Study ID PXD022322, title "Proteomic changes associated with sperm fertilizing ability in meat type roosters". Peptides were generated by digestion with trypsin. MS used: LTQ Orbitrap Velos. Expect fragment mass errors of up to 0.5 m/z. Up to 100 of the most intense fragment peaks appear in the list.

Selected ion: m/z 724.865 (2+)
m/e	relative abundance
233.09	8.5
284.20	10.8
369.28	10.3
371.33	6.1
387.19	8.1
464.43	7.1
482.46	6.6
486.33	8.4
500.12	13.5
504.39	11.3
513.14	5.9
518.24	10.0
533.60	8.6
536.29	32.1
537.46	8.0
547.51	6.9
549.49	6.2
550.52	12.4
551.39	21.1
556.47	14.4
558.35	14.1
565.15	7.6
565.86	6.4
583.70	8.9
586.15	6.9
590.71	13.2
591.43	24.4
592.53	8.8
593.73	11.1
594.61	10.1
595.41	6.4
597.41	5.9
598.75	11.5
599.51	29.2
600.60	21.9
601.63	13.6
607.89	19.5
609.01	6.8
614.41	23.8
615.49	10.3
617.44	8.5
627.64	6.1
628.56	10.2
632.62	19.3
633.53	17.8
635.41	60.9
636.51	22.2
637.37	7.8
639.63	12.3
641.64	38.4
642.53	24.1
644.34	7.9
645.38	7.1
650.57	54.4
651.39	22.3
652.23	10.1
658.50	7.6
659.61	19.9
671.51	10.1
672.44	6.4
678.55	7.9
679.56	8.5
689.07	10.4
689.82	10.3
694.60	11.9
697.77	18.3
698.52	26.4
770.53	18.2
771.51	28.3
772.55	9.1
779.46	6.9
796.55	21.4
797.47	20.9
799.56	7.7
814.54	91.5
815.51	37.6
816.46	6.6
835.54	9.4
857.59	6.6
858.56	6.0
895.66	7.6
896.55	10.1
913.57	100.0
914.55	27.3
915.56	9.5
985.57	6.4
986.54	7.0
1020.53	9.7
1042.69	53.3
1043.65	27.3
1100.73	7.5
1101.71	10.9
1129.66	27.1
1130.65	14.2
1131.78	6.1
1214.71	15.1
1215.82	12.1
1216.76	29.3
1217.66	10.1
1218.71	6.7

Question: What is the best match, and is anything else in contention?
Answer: GNEKGQTVVESSTL - 0.99

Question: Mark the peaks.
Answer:
ion	m/z
y(5)	536.29
y(6)	635.41
y(8)	835.54
y(10)	1020.53
y(12)++	639.63
b(5)	486.33
b(6)	614.41
b(8)	814.54
b(9)	913.57
b(10)	1042.69
b(11)	1129.66
b(12)	1216.76
y(6)-H2O	617.44
b(3)-NH3	284.20
b(6)-NH3	597.41
b(8)-H2O	796.55
b(9)-H2O	895.66
b(9)-NH3	896.55
y(5) isotope	537.46
b(6) isotope	615.49
y(6) isotope	636.51
b(8) isotope	815.51
b(9) isotope	914.55
b(10) isotope	1043.65
b(11) isotope	1130.65
b(12) isotope	1217.66